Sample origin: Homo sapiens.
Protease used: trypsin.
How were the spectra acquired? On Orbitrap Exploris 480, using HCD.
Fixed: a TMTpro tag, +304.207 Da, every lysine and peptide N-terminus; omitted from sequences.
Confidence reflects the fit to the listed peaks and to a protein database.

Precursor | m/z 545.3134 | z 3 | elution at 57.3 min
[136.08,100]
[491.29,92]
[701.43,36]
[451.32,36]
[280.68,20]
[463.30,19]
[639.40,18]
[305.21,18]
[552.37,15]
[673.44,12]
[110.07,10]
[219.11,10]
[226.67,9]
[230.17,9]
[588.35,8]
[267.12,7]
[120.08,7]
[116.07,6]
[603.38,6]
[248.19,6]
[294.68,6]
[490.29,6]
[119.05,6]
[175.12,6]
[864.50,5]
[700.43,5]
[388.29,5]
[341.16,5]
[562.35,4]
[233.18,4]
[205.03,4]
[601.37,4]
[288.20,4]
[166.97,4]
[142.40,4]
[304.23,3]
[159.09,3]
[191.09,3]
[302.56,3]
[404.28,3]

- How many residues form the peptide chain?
  Peptide length = 8 residues.

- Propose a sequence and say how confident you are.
  - WPLYMSTK	secure, 99%

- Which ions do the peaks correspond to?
  136.08 -> immonium Y, 159.09 -> immonium W, 305.21 -> cleaved tag, 451.32 -> y(1), 463.30 -> a(1), 491.29 -> b(1), 552.37 -> y(2), 588.35 -> b(2), 639.40 -> y(3), 673.44 -> a(3), 701.43 -> b(3), 864.50 -> b(4)